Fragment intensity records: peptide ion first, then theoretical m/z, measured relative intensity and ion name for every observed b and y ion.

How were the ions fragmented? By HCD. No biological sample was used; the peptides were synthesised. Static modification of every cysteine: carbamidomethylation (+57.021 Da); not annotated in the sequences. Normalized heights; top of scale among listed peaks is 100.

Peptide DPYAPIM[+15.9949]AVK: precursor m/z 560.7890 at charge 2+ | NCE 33
<peaks>
147.113,8 = y(1)
213.087,45 = b(2)
246.181,4 = y(2)
317.218,6 = y(3)
337.699,21 = y(6)++
373.217,2 = y(7)++
376.150,59 = b(3)
447.187,25 = b(4)
454.749,1 = y(8)++
464.254,11 = y(4)
503.276,11 = y(9)++
544.240,2 = b(5)
577.338,6 = y(5)
657.324,2 = b(6)
674.391,100 = y(6)
745.428,52 = y(7)
804.360,1 = b(7)
875.397,1 = b(8)
908.491,25 = y(8)
1005.544,1 = y(9)
</peaks>

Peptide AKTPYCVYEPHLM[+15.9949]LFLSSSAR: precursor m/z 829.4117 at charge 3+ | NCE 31
<peaks>
175.119,10 = y(1)
200.139,100 = b(2)
246.156,1 = y(2)
301.187,61 = b(3)
333.188,3 = y(3)
398.240,1 = b(4)
420.220,7 = y(4)
492.236,4 = b(8)++
507.252,17 = y(5)
620.336,16 = y(6)
639.337,13 = y(11)++
673.814,5 = b(11)++
687.864,79 = y(12)++
721.334,4 = b(6)
730.356,8 = b(12)++
752.385,5 = y(13)++
767.405,22 = y(7)
803.873,3 = b(13)++
820.402,5 = b(7)
833.917,19 = y(14)++
860.415,2 = b(14)++
880.489,16 = y(8)
883.451,14 = y(15)++
963.466,38 = y(16)++
983.466,2 = b(8)
1027.524,16 = y(9)
1044.998,12 = y(17)++
1093.524,43 = y(18)++
1140.608,13 = y(10)
1144.048,9 = y(19)++
1277.667,4 = y(11)
1374.720,27 = y(12)
1503.762,5 = y(13)
1666.826,4 = y(14)
</peaks>

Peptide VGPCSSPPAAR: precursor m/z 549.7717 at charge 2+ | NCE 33
<peaks>
157.097,2 = b(2)
175.119,4 = y(1)
246.156,1 = y(2)
254.150,2 = b(3)
256.153,1 = y(5)++
299.669,1 = y(6)++
317.193,1 = y(3)
414.181,2 = b(4)
414.246,5 = y(4)
423.200,6 = y(8)++
471.727,100 = y(9)++
500.237,21 = y(10)++
501.213,1 = b(5)
511.299,55 = y(5)
588.245,1 = b(6)
598.331,28 = y(6)
685.363,53 = y(7)
845.393,24 = y(8)
924.424,1 = b(10)
942.446,4 = y(9)
999.468,3 = y(10)
</peaks>

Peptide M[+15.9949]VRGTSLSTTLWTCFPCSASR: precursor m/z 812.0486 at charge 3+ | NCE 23
<peaks>
175.119,22 = y(1)
262.151,13 = y(2)
339.155,29 = y(6)++
412.690,11 = y(7)++
543.229,10 = y(9)++
580.251,10 = y(5)
582.308,18 = b(11)++
636.268,46 = y(10)++
675.348,48 = b(12)++
677.304,100 = y(6)
725.872,29 = b(13)++
793.858,12 = y(13)++
824.372,58 = y(7)
848.429,14 = b(8)
984.403,64 = y(8)
1051.479,20 = b(18)++
1085.450,68 = y(9)
1163.609,59 = b(11)
1271.530,55 = y(10)
</peaks>

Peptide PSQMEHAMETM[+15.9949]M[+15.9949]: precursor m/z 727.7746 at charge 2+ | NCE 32
<peaks>
166.053,100 = y(1)
185.092,18 = b(2)
313.089,34 = y(2)
313.151,17 = b(3)
391.169,6 = b(7)++
414.136,16 = y(3)
444.191,6 = b(4)
456.689,4 = b(8)++
521.210,11 = b(9)++
573.234,9 = b(5)
710.293,15 = b(6)
781.330,25 = b(7)
882.315,5 = y(7)
912.370,20 = b(8)
1041.413,23 = b(9)
1142.460,12 = b(10)
1289.496,6 = b(11)
1357.489,5 = y(11)
</peaks>

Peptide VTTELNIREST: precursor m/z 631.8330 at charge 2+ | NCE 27
<peaks>
120.066,5 = y(1)
201.123,46 = b(2)
207.098,6 = y(2)
302.171,3 = b(3)
336.140,3 = y(3)
416.730,4 = y(7)++
431.214,14 = b(4)
481.251,1 = y(8)++
492.241,38 = y(4)
528.788,4 = b(9)++
531.775,18 = y(9)++
544.298,6 = b(5)
572.304,4 = b(10)++
582.299,6 = y(10)++
605.325,29 = y(5)
658.341,4 = b(6)
719.368,71 = y(6)
771.425,5 = b(7)
832.452,71 = y(7)
927.526,8 = b(8)
961.495,41 = y(8)
1056.568,7 = b(9)
1062.543,100 = y(9)
1143.600,3 = b(10)
1163.590,21 = y(10)
</peaks>

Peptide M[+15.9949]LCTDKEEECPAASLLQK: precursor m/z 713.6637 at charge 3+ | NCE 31
<peaks>
147.113,14 = y(1)
261.127,23 = b(2)
275.171,13 = y(2)
388.255,10 = y(3)
414.253,54 = y(8)++
421.157,12 = b(3)
494.268,14 = y(9)++
501.340,5 = y(4)
512.210,6 = b(8)++
522.205,3 = b(4)
576.731,9 = b(9)++
588.372,18 = y(5)
637.232,6 = b(5)
656.746,7 = b(10)++
659.409,31 = y(6)
730.446,20 = y(7)
751.880,3 = y(13)++
827.499,100 = y(8)
859.917,8 = y(15)++
876.368,5 = b(15)++
894.370,5 = b(7)
939.932,23 = y(16)++
987.529,13 = y(9)
996.474,3 = y(17)++
1023.412,6 = b(8)
1116.572,4 = y(10)
1152.455,14 = b(9)
1312.485,6 = b(10)
</peaks>

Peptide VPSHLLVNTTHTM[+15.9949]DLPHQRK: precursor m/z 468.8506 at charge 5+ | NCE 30
<peaks>
147.113,98 = y(1)
197.128,17 = b(2)
284.669,43 = y(4)++
303.214,16 = y(2)
333.196,55 = y(5)++
389.738,98 = y(6)++
421.219,66 = b(4)
426.884,20 = y(10)+++
431.272,19 = y(3)
434.238,18 = b(12)+++
447.251,15 = y(7)++
520.769,39 = y(8)++
532.263,71 = y(13)+++
559.287,23 = b(15)+++
565.286,59 = y(14)+++
568.331,49 = y(4)
571.293,46 = y(9)++
639.822,59 = y(10)++
640.676,35 = y(16)+++
647.388,42 = b(6)
665.384,100 = y(5)
686.362,40 = y(17)+++
690.346,45 = y(11)++
740.870,49 = y(12)++
778.468,22 = y(6)
797.891,67 = y(13)++
838.427,23 = b(15)++
847.426,46 = y(14)++
</peaks>

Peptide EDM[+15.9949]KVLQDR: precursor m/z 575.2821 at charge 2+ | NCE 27
<peaks>
175.119,25 = y(1)
245.077,4 = b(2)
290.146,10 = y(2)
379.730,4 = y(6)++
392.112,10 = b(3)
418.204,22 = y(3)
453.247,100 = y(7)++
510.761,22 = y(8)++
520.207,4 = b(4)
531.289,78 = y(4)
619.276,13 = b(5)
630.357,56 = y(5)
732.360,4 = b(6)
758.452,20 = y(6)
860.418,1 = b(7)
905.487,2 = y(7)
975.445,7 = b(8)
</peaks>

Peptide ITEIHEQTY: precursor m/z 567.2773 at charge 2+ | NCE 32
<peaks>
182.081,100 = y(1)
215.139,55 = b(2)
283.129,57 = y(2)
297.666,1 = b(5)++
344.182,14 = b(3)
362.187,19 = b(6)++
411.187,7 = y(3)
426.217,5 = b(7)++
457.266,4 = b(4)
476.740,2 = b(8)++
540.230,3 = y(4)
594.325,19 = b(5)
677.289,52 = y(5)
723.367,26 = b(6)
790.373,21 = y(6)
851.426,26 = b(7)
919.416,29 = y(7)
952.473,9 = b(8)
1020.463,50 = y(8)
</peaks>

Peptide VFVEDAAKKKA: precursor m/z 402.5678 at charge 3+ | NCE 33
<peaks>
218.150,41 = y(2)
237.674,1 = y(4)++
247.144,98 = b(2)
273.192,6 = y(5)++
308.711,19 = y(6)++
346.245,38 = y(3)
366.224,28 = y(7)++
430.745,63 = y(8)++
474.340,26 = y(4)
480.280,100 = y(9)++
545.377,26 = y(5)
553.814,44 = y(10)++
590.282,1 = b(5)
616.414,32 = y(6)
731.441,65 = y(7)
860.484,79 = y(8)
959.552,7 = y(9)
</peaks>

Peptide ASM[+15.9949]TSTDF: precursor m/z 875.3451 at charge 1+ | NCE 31
<peaks>
166.086,7 = y(1)
281.113,13 = y(2)
306.112,70 = b(3)
382.161,21 = y(3)
407.159,100 = b(4)
469.193,13 = y(4)
494.192,26 = b(5)
570.241,70 = y(5)
595.239,21 = b(6)
710.266,63 = b(7)
717.276,41 = y(6)
804.308,8 = y(7)
</peaks>

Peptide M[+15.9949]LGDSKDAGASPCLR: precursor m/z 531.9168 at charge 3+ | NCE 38
<peaks>
175.119,41 = y(1)
261.127,5 = b(2)
273.147,21 = y(4)++
288.203,13 = y(2)
316.663,3 = y(5)++
448.234,14 = y(3)
545.286,72 = y(4)
632.318,45 = y(5)
648.302,3 = b(6)
667.312,3 = y(13)++
703.356,20 = y(6)
760.377,53 = y(7)
946.441,3 = y(9)
962.425,100 = b(10)
</peaks>

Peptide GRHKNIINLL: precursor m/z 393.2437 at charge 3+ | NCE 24
<peaks>
132.102,61 = y(1)
245.186,8 = y(2)
351.189,4 = b(3)
353.709,5 = b(6)++
410.251,12 = b(7)++
467.272,100 = b(8)++
523.815,92 = b(9)++
706.411,4 = b(6)
819.495,5 = b(7)
933.538,2 = b(8)
</peaks>